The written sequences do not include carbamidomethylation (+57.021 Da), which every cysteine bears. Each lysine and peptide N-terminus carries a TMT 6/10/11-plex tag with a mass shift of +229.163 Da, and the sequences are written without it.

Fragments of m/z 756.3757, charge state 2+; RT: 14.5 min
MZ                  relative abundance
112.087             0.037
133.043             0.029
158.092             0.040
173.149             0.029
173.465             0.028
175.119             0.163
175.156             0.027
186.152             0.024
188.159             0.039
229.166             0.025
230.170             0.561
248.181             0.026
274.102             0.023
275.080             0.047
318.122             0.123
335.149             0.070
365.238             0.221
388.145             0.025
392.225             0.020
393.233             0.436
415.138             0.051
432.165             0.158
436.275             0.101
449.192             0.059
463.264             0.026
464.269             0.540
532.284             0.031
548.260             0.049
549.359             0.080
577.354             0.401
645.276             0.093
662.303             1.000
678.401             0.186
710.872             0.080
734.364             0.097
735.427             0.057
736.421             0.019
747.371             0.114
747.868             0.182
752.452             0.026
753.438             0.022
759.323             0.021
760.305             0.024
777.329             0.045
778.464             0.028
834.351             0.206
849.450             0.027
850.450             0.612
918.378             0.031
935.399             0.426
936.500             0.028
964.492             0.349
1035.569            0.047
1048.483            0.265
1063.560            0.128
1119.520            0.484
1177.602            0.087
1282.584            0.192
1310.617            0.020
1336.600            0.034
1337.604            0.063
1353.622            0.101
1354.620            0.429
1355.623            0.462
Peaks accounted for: 175.119 = y1+; 335.149 = y2+; 449.192 = y3+; 548.260 = y4+; 662.303 = y5+; 777.329 = y6+; 834.351 = y7+; 935.399 = y8+; 1048.483 = y9+; 1119.520 = y10+; 393.233 = b1+; 464.269 = b2+; 577.354 = b3+; 678.401 = b4+; 735.427 = b5+; 850.450 = b6+; 964.492 = b7+; 1063.560 = b8+; 1177.602 = b9+; 158.092 = y1-NH3+; 318.122 = y2-NH3+; 432.165 = y3-NH3+; 645.276 = y5-NH3+; 759.323 = y6-H2O+; 760.305 = y6-NH3+; 918.378 = y8-NH3+; 365.238 = a1+; 436.275 = a2+; 549.359 = a3+; 936.500 = a7+; 1035.569 = a8+; 747.371 = prec-H2O++; 747.868 = prec-NH3++; 274.102 = internal TGD; 275.080 = internal NC; 388.145 = internal TGDN; 112.087 = imm(R-NH3); 133.043 = imm(C(cam)); 230.170 = cleaved tag
Best hit: YAITGDNVNCR
Chance of being right: 0.99
Modified residues: only the fixed ones | Error: -2.2 ppm | Share of listed intensity explained: 80% | Protein: SH3b domain-containing protein (CTHT_0004310, G0RZV2) | Position in protein: 19-29 | Species: Chaetomium thermophilum | Measured neutral mass: 1510.737 Da | Order taken from the database: none

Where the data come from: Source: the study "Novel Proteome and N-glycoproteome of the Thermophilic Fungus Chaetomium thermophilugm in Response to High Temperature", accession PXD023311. Organism of origin: Thermochaetoides thermophila. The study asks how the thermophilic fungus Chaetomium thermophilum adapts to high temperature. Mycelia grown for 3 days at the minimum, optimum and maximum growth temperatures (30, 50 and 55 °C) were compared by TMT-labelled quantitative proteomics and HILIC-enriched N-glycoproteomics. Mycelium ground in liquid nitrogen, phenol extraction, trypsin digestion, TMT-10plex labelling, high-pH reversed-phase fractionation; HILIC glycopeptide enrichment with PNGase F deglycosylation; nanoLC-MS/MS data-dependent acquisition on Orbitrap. Proteolysis was carried out with trypsin. Instrument: Q Exactive Plus, HCD.